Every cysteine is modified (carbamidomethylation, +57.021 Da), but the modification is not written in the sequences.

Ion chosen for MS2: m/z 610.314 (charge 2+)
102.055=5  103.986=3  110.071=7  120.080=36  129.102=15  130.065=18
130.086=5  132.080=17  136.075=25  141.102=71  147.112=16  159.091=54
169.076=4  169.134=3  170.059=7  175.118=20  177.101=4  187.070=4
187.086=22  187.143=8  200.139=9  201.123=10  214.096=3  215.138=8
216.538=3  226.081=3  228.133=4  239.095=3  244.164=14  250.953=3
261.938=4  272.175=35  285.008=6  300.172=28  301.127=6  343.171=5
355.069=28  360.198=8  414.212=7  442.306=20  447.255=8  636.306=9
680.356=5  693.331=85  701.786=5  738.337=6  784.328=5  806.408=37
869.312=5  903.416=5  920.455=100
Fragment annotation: 175.12 -> y1 +R, 360.20 -> y3 +NA, 636.31 -> y5 +FE, 693.33 -> y6 +G, 806.41 -> y7 +I, 920.46 -> y8 +N, 300.17 -> b2 +LW, 414.21 -> b3 +N, 343.17 -> y3-NH3, 272.18 -> a2, 200.14 -> int NI-CO, 228.13 -> int NI, 301.13 -> int WN, 102.06 -> Imm-E, 120.08 -> Imm-F, 159.09 -> Imm-W
Leading candidate: LWNIGFENAR - high, 99%
Elemental formula: C56H82N16O15 | Bond coverage: 6 of 9 | Residues the ladder does not order: L1-W2, F6-E7, N8-A9

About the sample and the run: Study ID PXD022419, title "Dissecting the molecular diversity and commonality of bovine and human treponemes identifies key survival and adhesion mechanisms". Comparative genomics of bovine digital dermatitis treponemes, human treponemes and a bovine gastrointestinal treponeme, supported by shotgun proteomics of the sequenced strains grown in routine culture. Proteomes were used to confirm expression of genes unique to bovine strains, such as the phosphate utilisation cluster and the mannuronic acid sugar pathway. Conditions of this sample: material: cell pellet. The digest was prepared with trypsin. The spectra were recorded on Q Exactive.